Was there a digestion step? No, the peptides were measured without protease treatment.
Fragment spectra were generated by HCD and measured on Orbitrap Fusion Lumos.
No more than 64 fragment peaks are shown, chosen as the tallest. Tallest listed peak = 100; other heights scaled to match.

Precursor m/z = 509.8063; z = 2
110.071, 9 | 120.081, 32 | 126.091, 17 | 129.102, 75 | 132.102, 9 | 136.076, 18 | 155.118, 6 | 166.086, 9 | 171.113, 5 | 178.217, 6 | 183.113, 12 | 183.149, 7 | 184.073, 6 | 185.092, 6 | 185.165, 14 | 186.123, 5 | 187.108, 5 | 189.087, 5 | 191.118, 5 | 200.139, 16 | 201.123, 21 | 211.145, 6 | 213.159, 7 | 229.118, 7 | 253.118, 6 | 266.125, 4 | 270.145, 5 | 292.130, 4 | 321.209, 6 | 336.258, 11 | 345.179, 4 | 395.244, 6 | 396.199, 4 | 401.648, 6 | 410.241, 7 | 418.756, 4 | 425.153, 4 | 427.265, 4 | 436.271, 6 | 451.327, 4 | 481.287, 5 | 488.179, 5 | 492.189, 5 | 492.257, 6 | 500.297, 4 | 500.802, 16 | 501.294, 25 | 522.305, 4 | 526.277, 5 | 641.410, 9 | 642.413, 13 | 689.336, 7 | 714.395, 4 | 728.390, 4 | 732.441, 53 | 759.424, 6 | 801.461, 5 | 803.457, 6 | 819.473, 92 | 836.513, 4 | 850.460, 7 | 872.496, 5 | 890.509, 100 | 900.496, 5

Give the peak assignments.
y1 +F = 166.086, y2 +S = 253.118, y4 +RL = 522.305, y6 +PL = 732.441, y7 +S = 819.473, y7^2+ = 410.241, y8 +A = 890.509, b2 +KA = 200.139, b8^2+ = 427.265, y7-H2O = 801.461, y8-H2O = 872.496, b2-NH3 = 183.113, b3-NH3 = 270.145, b8-NH3^2+ = 418.756, prec-H2O^2+ = 500.802, prec-NH3^2+ = 501.294, internal PL-CO = 183.149, internal SP = 185.092, internal LS = 201.123, internal PL = 211.145, imm. F = 120.081

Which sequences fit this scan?
KASPLRLSF
Est. probability: 0.99
Alternative assignments: none found

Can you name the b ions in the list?
b2 and b8.

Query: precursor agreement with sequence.
Expected m/z 509.8058; deviation +0.9 ppm.

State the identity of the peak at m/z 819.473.
The ion observed at m/z 819.473 is y7. It represents the last 7 residues (SPLRLSF), charge 1+.

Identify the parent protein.
Caspase recruitment domain-containing protein 14 (CARD14, Q9BXL6), residues 780 to 788.